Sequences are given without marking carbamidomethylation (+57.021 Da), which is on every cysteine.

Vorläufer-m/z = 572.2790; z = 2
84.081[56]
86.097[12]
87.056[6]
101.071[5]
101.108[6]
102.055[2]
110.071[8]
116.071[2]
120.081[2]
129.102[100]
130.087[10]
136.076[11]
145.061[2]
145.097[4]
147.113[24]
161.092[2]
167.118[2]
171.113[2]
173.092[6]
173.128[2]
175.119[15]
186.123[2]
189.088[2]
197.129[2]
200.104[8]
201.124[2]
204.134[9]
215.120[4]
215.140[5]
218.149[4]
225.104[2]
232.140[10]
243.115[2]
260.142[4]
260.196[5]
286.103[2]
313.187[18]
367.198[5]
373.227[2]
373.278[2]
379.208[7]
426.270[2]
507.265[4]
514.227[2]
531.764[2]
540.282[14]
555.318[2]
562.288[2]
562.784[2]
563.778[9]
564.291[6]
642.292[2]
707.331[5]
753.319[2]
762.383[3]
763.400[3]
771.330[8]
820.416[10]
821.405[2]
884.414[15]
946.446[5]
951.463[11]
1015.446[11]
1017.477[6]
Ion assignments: 147.113 [y1]; 204.134 [y2]; 367.198 [y3]; 514.227 [y4]; 642.292 [y5]; 771.330 [y6]; 884.414 [y7]; 1015.446 [y8]; 260.142 [b2]; 373.227 [b3]; 129.102 [y1-H2O]; 130.087 [y1-NH3]; 186.123 [y2-H2O]; 707.331 [y6-CH4SO]; 753.319 [y6-H2O]; 820.416 [y7-CH4SO]; 951.463 [y8-CH4SO]; 243.115 [b2-NH3]; 101.108 [a1]; 540.282 [precursor-CH4SO++]; 84.081 [imm K-NH3]; 86.097 [imm L/I]; 101.071 [imm Q]; 102.055 [imm E]; 136.076 [imm Y]
Possible peptides:
1. KMIEQM[+15.9949]YGK: 99%
Modifications: oxidation on M6; Measured neutral mass: 1142.543 Da; Order taken from the database: none

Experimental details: Digested with trypsin.